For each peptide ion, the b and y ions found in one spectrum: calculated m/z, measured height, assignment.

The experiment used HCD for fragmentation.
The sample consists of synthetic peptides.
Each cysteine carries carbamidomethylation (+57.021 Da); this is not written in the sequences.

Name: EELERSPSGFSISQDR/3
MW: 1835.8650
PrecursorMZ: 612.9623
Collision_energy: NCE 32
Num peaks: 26
175.12 36 y1
259.09 16 b2
290.15 6 y2
309.66 4 y5^2
372.18 2 b3
418.20 15 y3
455.22 2 y8^2
505.24 100 y4
547.27 5 y10^2
566.77 3 b10^2
610.28 3 b11^2
618.32 43 y5
657.32 3 b5
668.83 10 y12^2
705.35 66 y6
710.34 3 b13^2
733.36 20 y13^2
744.35 5 b6
789.90 47 y14^2
852.42 8 y7
854.42 5 y15^2
909.44 11 y8
985.46 13 b9
996.47 6 y9
1132.53 4 b10
1219.56 4 b11

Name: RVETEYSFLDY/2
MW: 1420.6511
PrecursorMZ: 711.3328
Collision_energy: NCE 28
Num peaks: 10
182.08 98 y1
297.11 61 y2
410.19 13 y3
486.27 13 b4
615.31 27 b5
778.37 32 b6
865.41 68 b7
1012.47 100 b8
1125.56 66 b9
1240.58 51 b10

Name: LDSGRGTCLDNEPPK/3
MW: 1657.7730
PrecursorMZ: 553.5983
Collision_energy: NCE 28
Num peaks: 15
147.11 9 y1
171.11 2 y3^2
229.12 18 b2
244.17 6 y2
341.22 20 y3
424.19 3 b8^2
538.25 4 b10^2
584.30 6 y5
672.32 11 y12^2
699.33 15 y6
708.31 5 b13^2
715.84 100 y13^2
773.35 85 y14^2
812.41 5 y7
847.37 7 b8

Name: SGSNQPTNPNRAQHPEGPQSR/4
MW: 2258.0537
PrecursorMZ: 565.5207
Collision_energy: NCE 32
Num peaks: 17
145.06 7 b2
232.09 4 b3
346.14 4 b4
385.69 17 y7^2
474.19 8 b5
491.92 7 y13^3
544.28 7 y5
563.61 5 y15^3
595.96 100 y16^3
638.65 8 y17^3
676.66 9 y18^3
705.67 8 y19^3
737.37 10 y13^2
770.38 10 y7
794.39 6 y14^2
844.91 5 y15^2
893.44 14 y16^2

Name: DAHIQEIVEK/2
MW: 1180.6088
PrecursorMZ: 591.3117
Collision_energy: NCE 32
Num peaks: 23
147.11 37 y1
187.07 2 b2
276.16 35 y2
283.14 1 b5^2
324.13 100 b3
347.66 4 b6^2
375.22 23 y3
404.20 2 b7^2
429.75 1 y7^2
437.21 25 b4
453.74 1 b8^2
488.31 10 y4
498.28 76 y8^2
533.80 13 y9^2
565.27 12 b5
617.35 7 y5
694.32 33 b6
745.41 22 y6
807.40 24 b7
858.49 26 y7
906.47 10 b8
995.55 3 y8
1035.51 4 b9